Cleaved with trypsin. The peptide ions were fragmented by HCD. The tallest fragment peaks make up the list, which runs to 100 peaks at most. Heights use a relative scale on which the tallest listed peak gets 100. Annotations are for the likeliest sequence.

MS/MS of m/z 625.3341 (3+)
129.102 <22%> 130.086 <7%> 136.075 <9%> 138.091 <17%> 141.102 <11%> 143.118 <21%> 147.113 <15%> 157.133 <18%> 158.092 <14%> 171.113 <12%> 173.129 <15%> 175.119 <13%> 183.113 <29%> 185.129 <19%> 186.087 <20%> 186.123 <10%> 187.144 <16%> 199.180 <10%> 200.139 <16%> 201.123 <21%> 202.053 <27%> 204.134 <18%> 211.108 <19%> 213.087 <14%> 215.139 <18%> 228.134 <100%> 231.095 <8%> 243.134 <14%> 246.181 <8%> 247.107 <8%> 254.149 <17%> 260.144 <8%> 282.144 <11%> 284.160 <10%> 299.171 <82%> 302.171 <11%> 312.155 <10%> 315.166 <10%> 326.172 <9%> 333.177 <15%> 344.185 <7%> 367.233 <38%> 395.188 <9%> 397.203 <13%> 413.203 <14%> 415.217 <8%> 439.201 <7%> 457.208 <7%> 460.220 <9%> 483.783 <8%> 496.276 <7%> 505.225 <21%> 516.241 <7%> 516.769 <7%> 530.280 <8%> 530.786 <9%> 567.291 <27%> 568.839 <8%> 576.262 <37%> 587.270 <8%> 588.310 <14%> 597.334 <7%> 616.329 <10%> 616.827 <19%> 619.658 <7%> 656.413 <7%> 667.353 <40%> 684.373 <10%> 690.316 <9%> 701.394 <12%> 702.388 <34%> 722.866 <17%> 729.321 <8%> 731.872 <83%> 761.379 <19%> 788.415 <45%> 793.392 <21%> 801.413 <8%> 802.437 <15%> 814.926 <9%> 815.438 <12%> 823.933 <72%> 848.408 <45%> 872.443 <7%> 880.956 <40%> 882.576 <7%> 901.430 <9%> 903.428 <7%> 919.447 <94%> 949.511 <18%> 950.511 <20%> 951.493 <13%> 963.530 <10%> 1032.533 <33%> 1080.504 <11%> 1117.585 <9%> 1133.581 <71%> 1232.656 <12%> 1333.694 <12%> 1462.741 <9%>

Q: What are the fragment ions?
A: 147.113 -> y1, 204.134 -> y2, 333.177 -> y3, 505.225 -> y5, 576.262 -> y6, 761.379 -> y7, 848.408 -> y8, 919.447 -> y9, 1032.533 -> y10, 516.769 -> y10^2, 1133.581 -> y11, 567.291 -> y11^2, 1232.656 -> y12, 616.827 -> y12^2, 1333.694 -> y13, 667.353 -> y13^2, 1462.741 -> y14, 731.872 -> y14^2, 788.415 -> y15^2, 823.933 -> y16^2, 880.956 -> y17^2, 228.134 -> b2, 299.171 -> b3, 129.102 -> y1-18, 130.086 -> y1-17, 186.123 -> y2-18, 315.166 -> y3-18, 901.430 -> y9-18, 722.866 -> y14-18^2, 814.926 -> y16-18^2, 872.443 -> y17-17^2, 211.108 -> b2-17, 282.144 -> b3-17, 200.139 -> a2, 619.658 -> prec-17^3, 157.133 -> internal AL-28, 158.092 -> internal NA-28, 173.129 -> internal TV-28, 183.113 -> internal TV-18, 185.129 -> internal AL, 186.087 -> internal NA, 187.144 -> internal TI-28, 201.123 -> internal TV, 213.087 -> internal ET-18, 215.139 -> internal TI, 231.095 -> internal ET, 243.134 -> internal LE, 284.160 -> internal TVT-18, 302.171 -> internal TVT, 415.217 -> internal ALET

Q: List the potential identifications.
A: INALETVTIASK(+57.02)AGDEGK
Confidence: high, 90%
Alternative assignments: none close

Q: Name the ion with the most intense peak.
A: The ion at m/z 228.134 is b2, corresponding to the first 2 residues (IN), charge 1+.

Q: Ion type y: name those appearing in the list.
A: y1, y2, y3, y5, y6, y7, y8, y9, y10, y11, y12, y13, y14, y15, y16 and y17.

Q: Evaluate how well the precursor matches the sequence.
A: Expected m/z 625.3337; deviation +0.6 ppm.